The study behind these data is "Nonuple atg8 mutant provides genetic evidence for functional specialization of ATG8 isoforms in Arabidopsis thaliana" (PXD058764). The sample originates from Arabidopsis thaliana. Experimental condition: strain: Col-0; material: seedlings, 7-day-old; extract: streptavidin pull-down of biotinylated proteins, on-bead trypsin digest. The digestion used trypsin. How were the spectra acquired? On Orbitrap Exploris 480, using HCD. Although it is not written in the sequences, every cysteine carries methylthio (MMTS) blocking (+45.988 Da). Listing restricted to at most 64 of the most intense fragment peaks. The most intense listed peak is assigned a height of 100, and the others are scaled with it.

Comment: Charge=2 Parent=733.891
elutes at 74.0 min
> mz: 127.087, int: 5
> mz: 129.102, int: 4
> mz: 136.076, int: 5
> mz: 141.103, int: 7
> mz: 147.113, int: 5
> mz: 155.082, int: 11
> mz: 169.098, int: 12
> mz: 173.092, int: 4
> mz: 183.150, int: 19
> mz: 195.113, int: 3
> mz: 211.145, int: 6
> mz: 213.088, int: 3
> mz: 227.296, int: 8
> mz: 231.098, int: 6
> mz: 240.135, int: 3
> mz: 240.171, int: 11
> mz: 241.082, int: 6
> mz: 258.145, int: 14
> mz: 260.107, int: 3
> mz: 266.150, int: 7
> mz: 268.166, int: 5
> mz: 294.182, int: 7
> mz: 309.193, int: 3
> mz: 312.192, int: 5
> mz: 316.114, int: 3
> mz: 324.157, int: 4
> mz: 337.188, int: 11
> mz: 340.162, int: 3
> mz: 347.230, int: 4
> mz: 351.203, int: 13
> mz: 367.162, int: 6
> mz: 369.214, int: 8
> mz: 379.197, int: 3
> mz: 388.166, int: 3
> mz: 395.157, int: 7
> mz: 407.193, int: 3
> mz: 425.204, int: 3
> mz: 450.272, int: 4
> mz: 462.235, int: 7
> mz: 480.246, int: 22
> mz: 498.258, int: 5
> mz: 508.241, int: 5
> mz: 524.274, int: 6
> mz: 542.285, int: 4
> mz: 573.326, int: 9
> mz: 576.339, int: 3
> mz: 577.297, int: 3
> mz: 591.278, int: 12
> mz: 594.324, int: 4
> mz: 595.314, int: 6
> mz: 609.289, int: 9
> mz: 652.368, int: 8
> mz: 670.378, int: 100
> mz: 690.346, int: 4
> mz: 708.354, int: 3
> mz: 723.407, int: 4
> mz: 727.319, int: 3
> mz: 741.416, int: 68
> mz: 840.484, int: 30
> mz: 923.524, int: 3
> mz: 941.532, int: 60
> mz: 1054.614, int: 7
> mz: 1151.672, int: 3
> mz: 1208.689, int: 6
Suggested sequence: EEGPITVAPPETVK - 99%
PTMs: none | Chemical formula: C65H107N15O23 | Calculated mass: 1465.7664 Da | Intensity explained: 73% | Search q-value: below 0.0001 | Precursor neutral mass: 1465.767 Da | Termini: one end was not made by the enzyme | Residues the ladder does not order: P10-E11, T12-V13
Peaks accounted for: 147.11 y1, 347.23 y3, 573.33 y5, 670.38 y6, 741.42 y7, 840.48 y8, 941.53 y9, 1054.61 y10, 1151.67 y11, 576.34 y11²⁺, 1208.69 y12, 316.11 b3, 129.10 y1-H2O, 652.37 y6-H2O, 723.41 y7-H2O, 923.52 y9-H2O, 241.08 b2-H2O, 395.16 b4-H2O, 508.24 b5-H2O, 609.29 b6-H2O, 708.35 b7-H2O, 231.10 a2, 127.09 int. GP-CO, 141.10 int. AP-CO, 155.08 int. GP, 169.10 int. AP, 183.15 int. PI-CO, 195.11 int. PP, 211.15 int. PI, 266.15 int. APP, 268.17 int. GPI, 294.18 int. PIT-H2O, 312.19 int. PIT, 324.16 int. PPE, 369.21 int. GPIT, 425.20 int. PPET, 524.27 int. PPETV